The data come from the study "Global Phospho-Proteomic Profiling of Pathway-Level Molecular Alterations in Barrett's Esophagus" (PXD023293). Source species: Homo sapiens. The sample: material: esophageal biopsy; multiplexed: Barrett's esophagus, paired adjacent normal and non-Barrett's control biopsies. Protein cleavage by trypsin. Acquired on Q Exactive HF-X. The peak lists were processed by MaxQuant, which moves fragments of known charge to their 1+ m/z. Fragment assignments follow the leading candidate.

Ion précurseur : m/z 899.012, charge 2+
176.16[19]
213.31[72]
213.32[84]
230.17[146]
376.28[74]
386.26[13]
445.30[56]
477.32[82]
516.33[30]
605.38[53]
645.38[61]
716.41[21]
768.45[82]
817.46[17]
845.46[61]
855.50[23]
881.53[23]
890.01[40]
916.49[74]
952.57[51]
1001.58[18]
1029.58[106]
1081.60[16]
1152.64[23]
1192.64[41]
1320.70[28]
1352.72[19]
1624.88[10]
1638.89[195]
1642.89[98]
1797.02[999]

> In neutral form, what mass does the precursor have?
1796.009 Da [(m/z − 1.00728) × 2].

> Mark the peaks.
1797.02 prec+; 230.17 cleaved tag; 1029.58 b8+; 477.32 y2+; 768.45 y4+; 916.49 b7+; 376.28 y1+; 645.38 b4+; 845.46 b6+; 445.30 b2+; 605.38 y3+; 952.57 y6+; 1192.64 b9+; 890.01 prec-H2O++; 516.33 b3+; 1320.70 b10+; 1152.64 y8+; 855.50 y11++; 881.53 y5+; 716.41 b5+; 1352.72 y10+; 1001.58 a8+; 817.46 a6+; 1081.60 y7+

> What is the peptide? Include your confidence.
SK[+229.1629]AEAEALYQTK[+229.1629], very strong, 99%